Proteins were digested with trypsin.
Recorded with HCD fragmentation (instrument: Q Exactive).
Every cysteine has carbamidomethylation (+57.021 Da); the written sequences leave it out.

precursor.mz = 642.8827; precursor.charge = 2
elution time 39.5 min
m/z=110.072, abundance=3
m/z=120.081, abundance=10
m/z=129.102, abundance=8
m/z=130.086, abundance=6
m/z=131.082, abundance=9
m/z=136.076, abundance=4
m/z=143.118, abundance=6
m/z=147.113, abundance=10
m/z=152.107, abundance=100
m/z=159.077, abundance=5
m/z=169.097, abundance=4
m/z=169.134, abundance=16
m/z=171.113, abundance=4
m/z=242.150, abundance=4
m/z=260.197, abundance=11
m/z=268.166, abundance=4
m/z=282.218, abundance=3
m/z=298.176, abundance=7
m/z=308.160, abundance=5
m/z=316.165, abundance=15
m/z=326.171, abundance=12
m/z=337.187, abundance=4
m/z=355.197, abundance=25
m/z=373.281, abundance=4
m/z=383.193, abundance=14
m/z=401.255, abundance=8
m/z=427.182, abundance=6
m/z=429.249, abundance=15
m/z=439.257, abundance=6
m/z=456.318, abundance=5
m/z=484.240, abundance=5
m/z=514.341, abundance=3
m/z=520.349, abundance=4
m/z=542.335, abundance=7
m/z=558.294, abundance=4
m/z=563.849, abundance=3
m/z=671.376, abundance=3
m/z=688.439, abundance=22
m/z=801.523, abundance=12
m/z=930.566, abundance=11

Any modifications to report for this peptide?
Yes, crotonylation on K3.

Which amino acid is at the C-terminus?
Lysine, i.e. K.

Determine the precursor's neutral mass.
1283.751 Da [(m/z − 1.00728) × 2].

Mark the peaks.
y1 at 147.113; y2 at 260.197; y3 at 373.281; y4 at 520.349; y6 at 688.439; y7 at 801.523; y8 at 930.566; y9²⁺ at 563.849; b2 at 159.077; b3 at 355.197; b4 at 484.240; y1-H2O at 129.102; y1-NH3 at 130.086; b3-H2O at 337.187; a2 at 131.082; internal PAF at 316.165; internal LPAF at 429.249; internal K[+68.0262]EL at 439.257; internal PAFII at 542.335; immonium F at 120.081

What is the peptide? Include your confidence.
1. SAK[+68.0262]ELPAFIIK 0.99

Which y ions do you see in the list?
y1, y2, y3, y4, y6, y7, y8 and y9.